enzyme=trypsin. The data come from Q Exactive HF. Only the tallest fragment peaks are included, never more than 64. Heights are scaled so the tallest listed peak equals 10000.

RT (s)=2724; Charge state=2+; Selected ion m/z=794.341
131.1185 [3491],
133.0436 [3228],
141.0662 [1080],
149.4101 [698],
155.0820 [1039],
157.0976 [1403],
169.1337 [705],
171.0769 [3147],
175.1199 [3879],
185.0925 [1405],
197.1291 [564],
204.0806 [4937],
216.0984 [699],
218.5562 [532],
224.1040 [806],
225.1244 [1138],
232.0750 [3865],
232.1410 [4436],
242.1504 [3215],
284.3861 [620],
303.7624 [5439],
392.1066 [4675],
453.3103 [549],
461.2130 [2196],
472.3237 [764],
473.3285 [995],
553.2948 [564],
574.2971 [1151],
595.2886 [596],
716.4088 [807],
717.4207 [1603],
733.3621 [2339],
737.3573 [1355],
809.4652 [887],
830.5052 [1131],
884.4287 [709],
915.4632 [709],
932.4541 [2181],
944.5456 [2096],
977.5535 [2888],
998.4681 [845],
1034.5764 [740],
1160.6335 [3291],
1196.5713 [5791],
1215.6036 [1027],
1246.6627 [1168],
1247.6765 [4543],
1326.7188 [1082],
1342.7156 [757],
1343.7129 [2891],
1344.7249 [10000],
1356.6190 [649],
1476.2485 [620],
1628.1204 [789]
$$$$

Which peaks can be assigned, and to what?
175.1199	y1
232.1410	y2
461.2130	y5
574.2971	y6
737.3573	y7
884.4287	y8
998.4681	y9
1196.5713	y11
1356.6190	y12
232.0750	b2
392.1066	b3
133.0436	a1
204.0806	a2

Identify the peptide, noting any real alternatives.
C(cam)AC(cam)PTNFYLGGDGR [0.99]

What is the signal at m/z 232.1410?
What appears at m/z 232.1410 is y2, namely the last 2 residues (GR), charge 1+.

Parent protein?
Prolow-density lipoprotein receptor-related protein 1 (LRP1, F6PMY4), residues 3332 to 3345.